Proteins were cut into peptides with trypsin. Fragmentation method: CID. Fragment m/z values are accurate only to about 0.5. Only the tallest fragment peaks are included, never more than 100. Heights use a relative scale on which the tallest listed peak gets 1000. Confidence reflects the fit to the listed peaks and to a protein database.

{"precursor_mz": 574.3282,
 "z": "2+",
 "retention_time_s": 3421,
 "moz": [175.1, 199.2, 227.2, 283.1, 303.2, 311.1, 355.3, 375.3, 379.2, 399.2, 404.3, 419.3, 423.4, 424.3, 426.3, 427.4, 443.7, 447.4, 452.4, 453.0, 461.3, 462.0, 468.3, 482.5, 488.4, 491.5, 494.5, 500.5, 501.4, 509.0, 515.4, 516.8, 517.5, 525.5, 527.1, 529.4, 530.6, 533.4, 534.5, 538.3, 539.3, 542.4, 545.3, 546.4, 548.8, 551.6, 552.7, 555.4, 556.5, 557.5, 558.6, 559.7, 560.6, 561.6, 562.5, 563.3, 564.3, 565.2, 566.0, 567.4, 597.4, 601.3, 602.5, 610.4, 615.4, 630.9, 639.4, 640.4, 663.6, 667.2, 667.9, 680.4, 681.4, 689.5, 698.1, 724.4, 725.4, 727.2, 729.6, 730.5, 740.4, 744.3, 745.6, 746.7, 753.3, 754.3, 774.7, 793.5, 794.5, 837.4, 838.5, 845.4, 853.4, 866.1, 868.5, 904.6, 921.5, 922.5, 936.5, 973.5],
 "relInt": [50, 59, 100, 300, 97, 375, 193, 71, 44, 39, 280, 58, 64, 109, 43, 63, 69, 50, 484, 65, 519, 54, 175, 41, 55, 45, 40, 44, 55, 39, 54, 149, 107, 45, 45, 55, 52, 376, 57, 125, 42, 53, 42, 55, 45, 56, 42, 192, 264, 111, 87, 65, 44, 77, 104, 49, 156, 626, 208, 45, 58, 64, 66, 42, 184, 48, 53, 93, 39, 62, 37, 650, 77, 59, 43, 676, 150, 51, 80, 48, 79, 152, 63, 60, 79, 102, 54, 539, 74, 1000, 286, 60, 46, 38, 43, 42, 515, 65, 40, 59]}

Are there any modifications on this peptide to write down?
Nope.

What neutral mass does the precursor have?
M = (m/z − 1.00728) × 2 = 1146.642 Da.

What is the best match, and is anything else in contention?
1. LIQLFETQR - 99%

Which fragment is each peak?
* 175.1 = y_1
* 199.2 = a_2
* 227.2 = b_2
* 303.2 = y_2
* 355.3 = b_3
* 404.3 = y_3
* 452.4 = y_7-H2O^2
* 461.3 = y_7^2
* 468.3 = b_4
* 515.4 = y_4-H2O
* 533.4 = y_4
* 534.5 = y_4 13C
* 565.2 = precursor-H2O^2
* 597.4 = b_5-H2O
* 615.4 = b_5
* 680.4 = y_5
* 681.4 = y_5 13C
* 793.5 = y_6
* 794.5 = y_6 13C
* 845.4 = b_7
* 921.5 = y_7
* 922.5 = y_7 13C
* 973.5 = b_8

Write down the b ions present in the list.
b2, b3, b4, b5, b7 and b8.

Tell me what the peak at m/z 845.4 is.
m/z 845.4 is labelled b_7, which refers to the first 7 residues (LIQLFET), charge 1+.

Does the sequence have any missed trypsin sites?
None present.

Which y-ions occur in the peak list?
y1, y2, y3, y4, y5, y6 and y7.